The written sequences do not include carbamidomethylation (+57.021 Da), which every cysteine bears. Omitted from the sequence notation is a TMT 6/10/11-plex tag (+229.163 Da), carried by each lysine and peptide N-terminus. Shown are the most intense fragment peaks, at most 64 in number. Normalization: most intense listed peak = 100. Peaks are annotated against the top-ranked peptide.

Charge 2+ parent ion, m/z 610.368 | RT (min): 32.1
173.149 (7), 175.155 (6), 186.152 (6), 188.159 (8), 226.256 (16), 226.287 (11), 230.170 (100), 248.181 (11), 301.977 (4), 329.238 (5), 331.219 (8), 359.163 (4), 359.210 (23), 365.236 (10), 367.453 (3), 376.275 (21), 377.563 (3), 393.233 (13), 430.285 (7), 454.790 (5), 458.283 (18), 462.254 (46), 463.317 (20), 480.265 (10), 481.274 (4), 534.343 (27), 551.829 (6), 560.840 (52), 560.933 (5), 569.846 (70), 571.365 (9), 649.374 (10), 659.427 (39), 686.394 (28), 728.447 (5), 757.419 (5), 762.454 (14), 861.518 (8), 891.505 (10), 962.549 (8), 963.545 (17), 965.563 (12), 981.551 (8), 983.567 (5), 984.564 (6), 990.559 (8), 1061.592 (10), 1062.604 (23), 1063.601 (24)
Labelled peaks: {"intact tag": 230.170, "a1": 331.219, "b1": 359.210, "y1": 376.275, "a2": 430.285, "b2": 458.283, "y2": 463.317, "y3": 534.343, "b3": 571.365, "y4": 649.374, "b4": 686.394, "b5": 757.419, "y5": 762.454, "y6": 861.518}
Potential peptides:
  EVLDASK: very strong
Formula: C48[13C]8H96N10[15N]2O17; Explained intensity: 38%; Neutral mass: 1218.721 Da

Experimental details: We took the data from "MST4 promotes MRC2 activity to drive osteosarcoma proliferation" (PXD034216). Organism(s): Homo sapiens. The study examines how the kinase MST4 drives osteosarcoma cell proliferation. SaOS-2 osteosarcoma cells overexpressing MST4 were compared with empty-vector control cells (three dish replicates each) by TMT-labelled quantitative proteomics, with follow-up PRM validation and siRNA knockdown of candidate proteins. Experimental condition: strain: SaOS-2; material: osteosarcoma cells; tmt mix: MST4 overexpression and empty vector control, three replicates each. The proteins had been digested by trypsin. Acquisition: HCD on Orbitrap Fusion.